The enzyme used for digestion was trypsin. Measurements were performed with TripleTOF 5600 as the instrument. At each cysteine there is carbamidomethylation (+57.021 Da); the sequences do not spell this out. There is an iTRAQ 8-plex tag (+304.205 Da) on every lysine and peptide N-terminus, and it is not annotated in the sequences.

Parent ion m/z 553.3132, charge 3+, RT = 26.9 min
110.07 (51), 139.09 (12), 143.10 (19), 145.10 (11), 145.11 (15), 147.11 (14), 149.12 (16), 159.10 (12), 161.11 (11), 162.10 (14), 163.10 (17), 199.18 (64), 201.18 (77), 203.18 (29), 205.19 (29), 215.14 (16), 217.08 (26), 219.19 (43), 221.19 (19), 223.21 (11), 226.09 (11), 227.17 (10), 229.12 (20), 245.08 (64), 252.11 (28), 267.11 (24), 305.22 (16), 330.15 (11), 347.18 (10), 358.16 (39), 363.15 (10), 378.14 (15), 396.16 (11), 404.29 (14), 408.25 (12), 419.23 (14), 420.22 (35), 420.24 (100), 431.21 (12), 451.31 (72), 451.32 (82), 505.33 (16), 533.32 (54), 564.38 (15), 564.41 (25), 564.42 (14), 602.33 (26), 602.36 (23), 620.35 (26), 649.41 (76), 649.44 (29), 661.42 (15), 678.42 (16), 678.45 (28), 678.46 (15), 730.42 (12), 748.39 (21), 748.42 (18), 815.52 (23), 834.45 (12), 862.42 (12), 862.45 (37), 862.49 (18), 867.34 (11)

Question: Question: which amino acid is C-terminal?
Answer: Residue: lysine (K).

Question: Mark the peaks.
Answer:
- 451.32: y1 +K
- 649.41: y3 +PT
- 420.24: b1 +D
- 533.32: b2 +L
- 620.35: b3 +S
- 748.42: b4 +Q
- 862.45: b5 +N
- 730.42: b4-18
- 505.33: a2

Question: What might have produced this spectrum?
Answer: DLSQNFPTK
How sure: 99%

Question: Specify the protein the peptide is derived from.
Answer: UDP-glucose glycoprotein glucosyltransferase 1 (UGGT1, A0ABI7YAP5), residues 348 to 356.